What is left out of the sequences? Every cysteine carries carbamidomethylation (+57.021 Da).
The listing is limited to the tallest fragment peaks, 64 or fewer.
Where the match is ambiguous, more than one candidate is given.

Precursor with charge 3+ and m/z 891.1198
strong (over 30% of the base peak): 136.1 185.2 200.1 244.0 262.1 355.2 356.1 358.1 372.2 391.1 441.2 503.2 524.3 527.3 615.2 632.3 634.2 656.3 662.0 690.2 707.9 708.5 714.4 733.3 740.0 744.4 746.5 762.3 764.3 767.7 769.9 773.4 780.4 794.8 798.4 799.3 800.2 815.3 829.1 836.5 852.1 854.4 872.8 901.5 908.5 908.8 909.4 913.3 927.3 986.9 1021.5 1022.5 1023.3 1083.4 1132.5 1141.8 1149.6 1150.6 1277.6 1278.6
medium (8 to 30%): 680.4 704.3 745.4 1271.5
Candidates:
1. (pyro)-QIFNEQQTITAHQQLYLESQLR [very high]
Modifications: cyclisation to pyroglutamate on the N-terminus | Formula: C118H183N33O38 | Calculated monoisotopic mass: 2670.3402 Da | Mass error: -1.0 ppm | Intensity explained: 35% | Cleavages seen: 11 of 21 | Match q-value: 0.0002 | Source protein: Phycobilisome linker polypeptide (Tery_2486, Q111Y0) | Measured neutral mass: 2670.338 Da | Stretches of unproven order: Q1-F3, N4-E5, T8-A11, S19-R22
Peaks accounted for:
Y immonium 136.1
b(3) 372.2
y(4) 503.2
b(5) 615.2
y(5) 632.3
y(17)-H2O+++ 680.4
y(11)++ 707.9
y(6) 745.4
b(13)++ 762.3
y(19)+++ 767.7
y(21)+++ or b(7)-NH3 854.4
y(15)++ 901.5
y(7) 908.5
y(8) 1021.5
y(8) isotope 1022.5
y(9) 1149.6
y(19)++ 1150.6
y(21)-H2O++ 1271.5
y(10) 1277.6
y(10) isotope 1278.6

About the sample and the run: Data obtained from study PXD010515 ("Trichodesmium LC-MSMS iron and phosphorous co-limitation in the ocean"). Sample from Trichodesmium erythraeum IMS101. Conditions of this sample: strain: IMS101. The digest was prepared with trypsin. Analysis was carried out on Orbitrap Fusion. Expect fragment mass errors of up to 0.5 m/z.